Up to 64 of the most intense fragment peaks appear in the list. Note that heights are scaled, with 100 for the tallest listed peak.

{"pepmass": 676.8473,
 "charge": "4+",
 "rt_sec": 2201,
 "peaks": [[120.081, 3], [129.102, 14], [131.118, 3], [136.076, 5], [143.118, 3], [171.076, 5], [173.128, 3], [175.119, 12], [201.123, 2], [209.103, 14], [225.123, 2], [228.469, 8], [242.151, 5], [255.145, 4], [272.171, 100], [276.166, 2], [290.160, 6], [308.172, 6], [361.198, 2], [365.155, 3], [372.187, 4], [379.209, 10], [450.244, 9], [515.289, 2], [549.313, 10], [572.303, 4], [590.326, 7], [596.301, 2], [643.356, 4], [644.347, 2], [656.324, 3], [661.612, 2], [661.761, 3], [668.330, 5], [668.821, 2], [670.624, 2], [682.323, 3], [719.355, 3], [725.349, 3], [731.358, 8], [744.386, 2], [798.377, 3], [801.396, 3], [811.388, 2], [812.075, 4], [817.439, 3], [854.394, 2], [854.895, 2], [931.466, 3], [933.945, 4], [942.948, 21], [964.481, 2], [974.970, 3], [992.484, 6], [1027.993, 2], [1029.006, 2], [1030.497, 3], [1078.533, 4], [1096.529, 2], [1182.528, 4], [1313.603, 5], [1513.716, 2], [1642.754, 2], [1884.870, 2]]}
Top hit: LQHAVPADDGTTRSPSIDSIQKDPR, probability 0.90
Modifications: none
Monoisotopic mass: 2703.3576 Da
Share of listed intensity explained: 54%
Backbone bonds with an ion: 11 of 24
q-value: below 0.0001
From protein: Plakophilin-4 (PKP4, Q99569)
Residues: 497-521
Species: Homo sapiens
Peak labels: 272.171 is y2, 209.103 is int(HA), 175.119 is y1, 549.313 is b5, 379.209 is b3, 450.244 is b4, 308.172 is int(HAV), 242.151 is b2, 643.356 is y5, 372.187 is int(QKD), 255.145 is y2-NH3, 1078.533 is y20^2, 719.355 is y20^3, 931.466 is b18^2, 725.349 is b14^2, 173.128 is int(SI-CO), 974.970 is b19^2, 225.123 is b2-NH3, 515.289 is y4, 201.123 is int(SI), 361.198 is b3-H2O

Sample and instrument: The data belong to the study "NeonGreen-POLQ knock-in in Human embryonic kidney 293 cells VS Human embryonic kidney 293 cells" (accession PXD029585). The specimen is from Homo sapiens. Conditions of this sample: strain: HEK-293T; material: nuclear extract; extract: mNeonGreen-Trap immunoprecipitation. Protease for the digest: trypsin. Peptides were fragmented with HCD and the spectra were recorded on Orbitrap Exploris 480.